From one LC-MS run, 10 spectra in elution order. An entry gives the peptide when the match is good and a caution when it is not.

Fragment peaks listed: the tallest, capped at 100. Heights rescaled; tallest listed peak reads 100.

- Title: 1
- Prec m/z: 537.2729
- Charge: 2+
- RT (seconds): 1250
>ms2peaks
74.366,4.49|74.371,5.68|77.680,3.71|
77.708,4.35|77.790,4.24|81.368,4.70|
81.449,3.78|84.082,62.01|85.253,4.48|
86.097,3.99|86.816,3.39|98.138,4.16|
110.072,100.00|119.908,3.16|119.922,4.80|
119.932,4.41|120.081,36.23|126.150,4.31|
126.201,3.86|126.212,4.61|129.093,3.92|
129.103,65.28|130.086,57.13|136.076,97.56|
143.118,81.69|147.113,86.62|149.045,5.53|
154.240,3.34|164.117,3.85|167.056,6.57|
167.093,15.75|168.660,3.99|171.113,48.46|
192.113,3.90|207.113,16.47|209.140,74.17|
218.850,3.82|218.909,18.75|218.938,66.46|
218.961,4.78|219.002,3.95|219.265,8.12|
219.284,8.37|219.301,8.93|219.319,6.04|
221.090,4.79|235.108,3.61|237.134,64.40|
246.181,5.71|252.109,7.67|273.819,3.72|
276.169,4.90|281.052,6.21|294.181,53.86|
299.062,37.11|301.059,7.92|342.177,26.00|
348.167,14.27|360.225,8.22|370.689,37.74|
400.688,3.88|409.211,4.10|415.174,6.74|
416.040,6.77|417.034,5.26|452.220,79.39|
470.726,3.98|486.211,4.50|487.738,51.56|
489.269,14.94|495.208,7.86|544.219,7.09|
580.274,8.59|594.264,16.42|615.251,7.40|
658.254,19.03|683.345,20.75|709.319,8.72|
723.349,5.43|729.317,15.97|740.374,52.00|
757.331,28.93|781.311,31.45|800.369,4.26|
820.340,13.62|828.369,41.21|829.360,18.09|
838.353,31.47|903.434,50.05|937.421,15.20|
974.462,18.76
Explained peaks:
  84.082 Imm-K-NH3
  110.072 Imm-H
  129.103 y1-H2O
  130.086 y1-NH3
  136.076 Imm-Y
  143.118 a2
  147.113 y1
  171.113 b2
  207.113 internal-AY-CO
  235.108 internal-AY
  246.181 y2
  252.109 internal-GH[+57.0215]
  342.177 y5(2+)
  360.225 y3
  370.689 y6(2+)
  415.174 internal-YGH[+57.0215]
  452.220 y7(2+)
  486.211 internal-AYGH[+57.0215]
  487.738 y8(2+)
  489.269 y4
  544.219 internal-YGH[+57.0215]E
  683.345 y5
  723.349 y6-NH3
  740.374 y6
  800.369 a7
  828.369 b7
  903.434 y7
  974.462 y8
Best match: VAYGH[+57.0215]ENVK
Assignment confidence: leaning, 75%
Neutral mass: 1072.531 Da

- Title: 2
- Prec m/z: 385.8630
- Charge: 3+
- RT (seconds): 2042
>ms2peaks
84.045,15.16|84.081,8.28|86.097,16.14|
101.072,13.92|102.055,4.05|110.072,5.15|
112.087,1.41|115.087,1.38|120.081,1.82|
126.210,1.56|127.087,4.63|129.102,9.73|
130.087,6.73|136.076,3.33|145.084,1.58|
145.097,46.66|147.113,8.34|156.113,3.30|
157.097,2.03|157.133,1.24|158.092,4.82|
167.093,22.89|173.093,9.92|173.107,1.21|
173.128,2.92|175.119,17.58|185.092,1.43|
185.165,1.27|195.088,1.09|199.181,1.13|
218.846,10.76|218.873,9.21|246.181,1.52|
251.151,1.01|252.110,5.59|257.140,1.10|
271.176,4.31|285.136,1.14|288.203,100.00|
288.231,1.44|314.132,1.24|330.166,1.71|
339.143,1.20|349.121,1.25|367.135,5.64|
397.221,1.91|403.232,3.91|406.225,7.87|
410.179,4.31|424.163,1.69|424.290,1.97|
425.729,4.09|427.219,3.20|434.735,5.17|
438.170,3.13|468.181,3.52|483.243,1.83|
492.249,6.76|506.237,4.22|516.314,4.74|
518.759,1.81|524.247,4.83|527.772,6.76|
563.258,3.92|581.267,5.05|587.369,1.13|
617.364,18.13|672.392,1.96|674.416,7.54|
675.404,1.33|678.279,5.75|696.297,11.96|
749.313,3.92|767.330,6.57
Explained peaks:
  86.097 Imm-L/I
  110.072 Imm-H
  112.087 Imm-R-NH3
  145.097 a2
  158.092 y1-NH3
  173.093 b2
  175.119 y1
  252.110 internal-GH[+57.0215]
  271.176 y2-NH3
  288.203 y2
  330.166 internal-TID
  367.135 internal-DGH[+57.0215]
  397.221 y6-H2O(2+)
  403.232 y3
  406.225 y6(2+)
  425.729 y7-H2O(2+)
  434.735 y7(2+)
  438.170 internal-ADGH[+57.0215]
  468.181 internal-DGH[+57.0215]T
  483.243 y8-H2O(2+)
  492.249 y8(2+)
  516.314 y4
  518.759 y9-H2O(2+)
  524.247 internal-H[+57.0215]TID
  527.772 y9(2+)
  617.364 y5
Best match: TADGH[+57.0215]TIDLR
Assignment confidence: leaning, 75%
Neutral mass: 1154.567 Da

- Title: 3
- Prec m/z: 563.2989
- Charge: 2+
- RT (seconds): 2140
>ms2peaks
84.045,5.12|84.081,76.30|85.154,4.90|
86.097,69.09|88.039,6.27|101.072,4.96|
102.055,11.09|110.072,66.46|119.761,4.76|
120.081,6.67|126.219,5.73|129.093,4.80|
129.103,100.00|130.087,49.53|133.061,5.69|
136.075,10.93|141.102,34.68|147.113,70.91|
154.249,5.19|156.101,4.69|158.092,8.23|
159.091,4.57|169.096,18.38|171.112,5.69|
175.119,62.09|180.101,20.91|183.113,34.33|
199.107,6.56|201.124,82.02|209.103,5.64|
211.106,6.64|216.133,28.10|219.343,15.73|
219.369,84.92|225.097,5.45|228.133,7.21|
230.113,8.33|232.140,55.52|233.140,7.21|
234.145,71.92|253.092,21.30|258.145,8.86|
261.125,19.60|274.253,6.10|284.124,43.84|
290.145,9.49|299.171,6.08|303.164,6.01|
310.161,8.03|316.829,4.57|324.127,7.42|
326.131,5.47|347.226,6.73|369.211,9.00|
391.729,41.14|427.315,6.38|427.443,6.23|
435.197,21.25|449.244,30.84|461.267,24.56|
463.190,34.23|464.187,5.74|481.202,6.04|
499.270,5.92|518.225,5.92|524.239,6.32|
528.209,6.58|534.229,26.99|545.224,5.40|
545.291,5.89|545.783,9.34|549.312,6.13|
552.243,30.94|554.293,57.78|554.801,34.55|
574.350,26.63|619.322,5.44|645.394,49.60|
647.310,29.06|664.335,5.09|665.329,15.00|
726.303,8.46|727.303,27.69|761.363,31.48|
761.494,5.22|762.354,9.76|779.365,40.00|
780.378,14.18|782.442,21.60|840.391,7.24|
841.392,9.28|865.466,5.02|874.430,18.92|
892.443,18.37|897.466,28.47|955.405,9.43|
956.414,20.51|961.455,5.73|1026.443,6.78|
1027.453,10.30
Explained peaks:
  84.045 Imm-E-H2O
  84.081 Imm-K-NH3
  86.097 Imm-L/I
  88.039 Imm-D
  102.055 a1
  110.072 Imm-H
  129.103 y1-H2O
  130.087 y1-NH3
  147.113 y1
  201.124 a2
  209.103 internal-HA
  211.106 b2-H2O
  216.133 y2-H2O
  225.097 internal-DH-CO
  228.133 internal-IN
  234.145 y2
  253.092 internal-DH
  299.171 internal-AIN
  324.127 internal-DHA
  326.131 b3-H2O
  347.226 y3
  391.729 y7(2+)
  449.244 y8(2+)
  461.267 y4
  463.190 b4-H2O
  481.202 b4
  534.229 b5-H2O
  552.243 b5
  554.293 precursor-H2O(2+)
  574.350 y5
  645.394 y6
  647.310 b6-H2O
  665.329 b6
  761.363 b7-H2O
  762.354 b7-NH3
  779.365 b7
  782.442 y7
  874.430 b8-H2O
  892.443 b8
  897.466 y8
  961.455 b9-H2O
Best match: EVDHAINLSK
Assignment confidence: confident, 99%
Elemental formula: C48H80N14O17
Intensity explained: 61%
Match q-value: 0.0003
Neutral mass: 1124.583 Da

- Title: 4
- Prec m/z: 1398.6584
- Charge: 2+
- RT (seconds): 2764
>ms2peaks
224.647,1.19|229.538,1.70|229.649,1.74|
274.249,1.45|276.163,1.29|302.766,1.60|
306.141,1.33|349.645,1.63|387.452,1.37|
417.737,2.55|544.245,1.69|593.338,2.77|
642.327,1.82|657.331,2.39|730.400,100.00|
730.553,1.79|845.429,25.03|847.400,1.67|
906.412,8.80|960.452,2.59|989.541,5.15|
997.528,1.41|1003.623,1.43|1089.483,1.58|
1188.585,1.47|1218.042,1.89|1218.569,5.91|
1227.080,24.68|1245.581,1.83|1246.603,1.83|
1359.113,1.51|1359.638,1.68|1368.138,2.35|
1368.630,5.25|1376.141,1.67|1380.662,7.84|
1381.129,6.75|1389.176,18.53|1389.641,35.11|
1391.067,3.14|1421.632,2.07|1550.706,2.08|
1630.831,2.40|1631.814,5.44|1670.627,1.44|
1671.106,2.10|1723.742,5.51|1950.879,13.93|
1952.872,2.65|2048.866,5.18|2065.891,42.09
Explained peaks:
  276.163 y2
  544.245 b5
  593.338 y5
  730.400 y6
  845.429 y7
  906.412 y15(2+)
  960.452 y8
  1089.483 y9
  1218.569 y21-NH3(2+)
  1227.080 y21(2+)
  1245.581 y10
  1389.641 precursor-NH3(2+)
  1550.706 b14
  1950.879 b17
  2048.866 b18-NH3
  2065.891 b18
Best match: VQDNSVLVEGNHEEREDDHGFITR isolated at M+1
Assignment confidence: fairly confident, 90%
Elemental formula: C116H179N37O44
Intensity explained: 72%
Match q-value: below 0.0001
Neutral mass: 2795.302 Da (M+1 peak)

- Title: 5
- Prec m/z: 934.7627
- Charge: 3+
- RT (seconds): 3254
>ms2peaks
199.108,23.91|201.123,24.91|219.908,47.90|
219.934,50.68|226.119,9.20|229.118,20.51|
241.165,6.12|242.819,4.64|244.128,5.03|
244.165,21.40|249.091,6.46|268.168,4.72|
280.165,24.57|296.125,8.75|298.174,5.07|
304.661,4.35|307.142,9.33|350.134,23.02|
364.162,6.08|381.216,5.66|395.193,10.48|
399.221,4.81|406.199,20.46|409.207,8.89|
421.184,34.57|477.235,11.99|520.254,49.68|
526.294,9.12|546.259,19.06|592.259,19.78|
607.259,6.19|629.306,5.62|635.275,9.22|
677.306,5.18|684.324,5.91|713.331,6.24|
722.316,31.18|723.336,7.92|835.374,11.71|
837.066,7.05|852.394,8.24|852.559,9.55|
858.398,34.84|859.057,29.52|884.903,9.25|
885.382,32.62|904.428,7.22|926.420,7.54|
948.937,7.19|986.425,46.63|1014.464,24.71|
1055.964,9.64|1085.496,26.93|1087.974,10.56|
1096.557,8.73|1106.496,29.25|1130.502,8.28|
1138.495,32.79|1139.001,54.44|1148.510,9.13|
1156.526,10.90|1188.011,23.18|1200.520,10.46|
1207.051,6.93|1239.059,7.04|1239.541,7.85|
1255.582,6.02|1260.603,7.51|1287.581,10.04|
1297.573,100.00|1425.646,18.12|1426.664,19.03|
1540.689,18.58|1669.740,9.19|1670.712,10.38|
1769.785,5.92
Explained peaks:
  199.108 internal-PT
  201.123 a2
  229.118 b2
  244.128 internal-DK
  249.091 internal-TM[+15.9949]
  298.174 a3
  307.142 y2
  364.162 y3
  399.221 internal-PTVT
  409.207 b4-H2O
  421.184 y4
  520.254 y5
  526.294 b5
  546.259 internal-PTVTM[+15.9949]
  592.259 y11-NH3(2+)
  635.275 y6
  713.331 y13(2+)
  722.316 y7
  835.374 y15(2+)
  884.903 y16(2+)
  885.382 y8
  948.937 y17(2+)
  986.425 y9
  1014.464 y18(2+)
  1085.496 y10
  1087.974 y19(2+)
  1106.496 y20-CH4SO(2+)
  1138.495 y20(2+)
  1139.001 y20(2+)+i
  1188.011 y21(2+)
  1200.520 y11
  1239.059 b23-H2O(2+)
  1239.541 b23-NH3(2+)
  1297.573 y12
  1425.646 y13
  1540.689 y14
  1669.740 y15
Best match: IDPTVTM[+15.9949]MQVEDKPDVTYSDVGGC[+57.0215]K isolated at M+1
Assignment confidence: fairly confident, 90%
Close rivals: IDPTVTMM[+15.9949]QVEDKPDVTYSDVGGC[+57.0215]K isolated at M+1 [doubtful, 10%]
Elemental formula: C117H189N29O44S3
Intensity explained: 61%
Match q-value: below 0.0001
Neutral mass: 2801.266 Da (M+1 peak)

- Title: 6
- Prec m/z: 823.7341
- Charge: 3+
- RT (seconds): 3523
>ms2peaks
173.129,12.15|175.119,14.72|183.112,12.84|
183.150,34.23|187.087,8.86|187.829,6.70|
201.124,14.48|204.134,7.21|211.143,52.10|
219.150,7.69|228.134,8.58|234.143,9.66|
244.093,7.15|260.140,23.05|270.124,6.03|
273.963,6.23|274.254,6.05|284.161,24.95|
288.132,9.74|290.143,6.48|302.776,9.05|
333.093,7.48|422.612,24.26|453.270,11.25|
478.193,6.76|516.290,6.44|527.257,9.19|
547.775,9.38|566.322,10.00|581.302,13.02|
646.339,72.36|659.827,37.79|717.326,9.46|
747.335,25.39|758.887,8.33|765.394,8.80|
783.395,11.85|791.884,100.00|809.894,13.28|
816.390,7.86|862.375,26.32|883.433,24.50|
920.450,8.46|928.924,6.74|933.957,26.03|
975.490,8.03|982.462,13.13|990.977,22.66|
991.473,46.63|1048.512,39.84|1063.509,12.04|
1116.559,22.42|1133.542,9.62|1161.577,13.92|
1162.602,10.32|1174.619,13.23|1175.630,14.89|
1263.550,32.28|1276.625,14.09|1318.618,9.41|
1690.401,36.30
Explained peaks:
  173.129 a2
  183.112 b2-H2O
  201.124 b2
  234.143 y2
  284.161 b3-H2O
  478.193 internal-NTFD
  581.302 y11(2+)
  646.339 y6
  765.394 y7-H2O
  783.395 y7
  809.894 y15(2+)
  883.433 y16(2+)
  920.450 y8
  933.957 y17(2+)
  982.462 y18-NH3(2+)
  990.977 y18(2+)
  991.473 y18(2+)+i
  1048.512 y10
  1276.625 y12
Best match: ISTWNTFDVQDLGAHHPDSISK isolated at M+1
Assignment confidence: confident, 98%
Elemental formula: C109H162N30O36
Intensity explained: 36%
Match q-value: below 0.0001
Neutral mass: 2468.180 Da (M+1 peak)

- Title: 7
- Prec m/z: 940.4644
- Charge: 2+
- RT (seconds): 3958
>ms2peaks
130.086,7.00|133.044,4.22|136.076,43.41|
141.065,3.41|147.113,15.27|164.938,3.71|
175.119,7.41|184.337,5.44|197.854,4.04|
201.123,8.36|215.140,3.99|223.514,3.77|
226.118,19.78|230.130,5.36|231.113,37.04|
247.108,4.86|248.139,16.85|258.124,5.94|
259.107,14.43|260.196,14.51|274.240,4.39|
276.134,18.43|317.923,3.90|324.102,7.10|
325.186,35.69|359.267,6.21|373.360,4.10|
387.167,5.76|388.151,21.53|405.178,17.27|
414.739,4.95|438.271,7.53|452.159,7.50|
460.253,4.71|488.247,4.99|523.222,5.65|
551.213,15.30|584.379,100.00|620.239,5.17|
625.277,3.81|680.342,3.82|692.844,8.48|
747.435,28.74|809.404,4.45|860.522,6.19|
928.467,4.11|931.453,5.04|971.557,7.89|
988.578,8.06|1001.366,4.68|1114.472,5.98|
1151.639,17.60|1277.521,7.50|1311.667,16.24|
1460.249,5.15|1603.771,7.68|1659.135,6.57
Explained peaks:
  130.086 y1-NH3
  133.044 Imm-C(cam)
  136.076 Imm-Y
  147.113 y1
  226.118 internal-PQ
  248.139 a2
  258.124 b2-H2O
  259.107 b2-NH3
  260.196 y2
  276.134 b2
  324.102 internal-YC[+57.0215]
  325.186 internal-PQV
  359.267 y3
  387.167 b3-H2O
  388.151 b3-NH3
  405.178 b3
  438.271 internal-PQVL
  452.159 internal-C[+57.0215]YQ
  488.247 internal-YPQV
  551.213 b4-NH3
  584.379 y5
  747.435 y6
  860.522 y7
  931.453 precursor-NH3(2+)
  971.557 y8-NH3
  988.578 y8
  1001.366 b7-H2O
  1114.472 b8-H2O
  1151.639 y9
  1277.521 b9-H2O
  1311.667 y10
  1603.771 y12
Best match: QFEYC[+57.0215]YQLYPQVLK isolated at M+1
Assignment confidence: confident, 99%
Elemental formula: C89H127N19O24S
Intensity explained: 76%
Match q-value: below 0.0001
Neutral mass: 1878.914 Da (M+1 peak)

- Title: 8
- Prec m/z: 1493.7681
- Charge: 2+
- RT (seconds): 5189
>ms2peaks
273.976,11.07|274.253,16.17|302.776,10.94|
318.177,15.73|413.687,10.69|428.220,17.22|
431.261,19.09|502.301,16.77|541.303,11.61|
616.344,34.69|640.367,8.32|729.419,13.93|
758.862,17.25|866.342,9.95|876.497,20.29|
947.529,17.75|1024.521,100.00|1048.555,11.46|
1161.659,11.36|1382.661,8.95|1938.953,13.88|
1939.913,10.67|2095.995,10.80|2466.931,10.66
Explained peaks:
  318.177 y3
  428.220 b4
  431.261 y4
  502.301 y5
  541.303 b5
  616.344 y6
  640.367 b6
  729.419 y7
  876.497 y8
  947.529 y9
  1161.659 y11
Best match: VNVDIVSFGDHGNNNEILTAFINALNGK isolated at M+1
Assignment confidence: fairly confident, 85%
Elemental formula: C131H205N37O43
Intensity explained: 44%
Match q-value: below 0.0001
Neutral mass: 2985.522 Da (M+1 peak)

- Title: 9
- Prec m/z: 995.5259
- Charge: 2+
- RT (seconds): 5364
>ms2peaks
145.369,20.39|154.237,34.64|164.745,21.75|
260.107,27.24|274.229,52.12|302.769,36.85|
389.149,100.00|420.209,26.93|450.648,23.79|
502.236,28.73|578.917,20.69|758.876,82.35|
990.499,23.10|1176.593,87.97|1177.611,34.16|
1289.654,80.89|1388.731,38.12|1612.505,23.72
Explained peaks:
  260.107 b2
  389.149 b3
  420.209 y4
  502.236 b4
  990.499 y9
  1176.593 y10
  1289.654 y11
  1388.731 y12
Best match: MQEIVVLWETLVQASDK isolated at M+1
Assignment confidence: confident, 99%
Elemental formula: C89H145N21O28S
Intensity explained: 54%
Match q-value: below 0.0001
Neutral mass: 1989.037 Da (M+1 peak)

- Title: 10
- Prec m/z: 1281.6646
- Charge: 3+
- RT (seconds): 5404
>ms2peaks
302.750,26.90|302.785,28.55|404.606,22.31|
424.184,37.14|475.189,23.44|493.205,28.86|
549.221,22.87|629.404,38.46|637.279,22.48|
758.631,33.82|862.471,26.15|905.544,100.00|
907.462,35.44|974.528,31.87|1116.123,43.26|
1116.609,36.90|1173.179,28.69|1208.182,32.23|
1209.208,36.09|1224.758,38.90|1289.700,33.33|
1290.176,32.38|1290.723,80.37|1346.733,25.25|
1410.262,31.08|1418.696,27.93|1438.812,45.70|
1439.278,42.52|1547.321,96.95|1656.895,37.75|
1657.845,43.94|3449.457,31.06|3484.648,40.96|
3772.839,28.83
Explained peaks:
  424.184 b5-H2O
  629.404 y5
  905.544 y7
  974.528 y17(2+)
  1116.123 y20(2+)
  1116.609 y9-NH3
  1208.182 y22(2+)
  1289.700 y23(2+)
  1410.262 y26(2+)
  1438.812 y27(2+)
  1656.895 y31(2+)
Best match: EAGPSSGYSEGGALYALGLIHANHGANIIDYLLQQLK isolated at M+2
Assignment confidence: fairly confident, 90%
Elemental formula: C172H266N46O54
Intensity explained: 36%
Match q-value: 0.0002
Neutral mass: 3841.972 Da (M+2 peak)

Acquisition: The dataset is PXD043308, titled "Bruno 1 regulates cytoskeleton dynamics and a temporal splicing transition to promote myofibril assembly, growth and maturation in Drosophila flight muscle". Source species: Drosophila melanogaster. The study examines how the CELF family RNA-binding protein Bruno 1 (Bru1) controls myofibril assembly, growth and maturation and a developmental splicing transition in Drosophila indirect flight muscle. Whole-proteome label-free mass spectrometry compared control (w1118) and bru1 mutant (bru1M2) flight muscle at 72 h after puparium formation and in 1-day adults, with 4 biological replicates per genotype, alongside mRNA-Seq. Sample details: material: flight muscle. Proteins were proteolysed with trypsin. MS/MS on Q Exactive HF, fragmentation by HCD.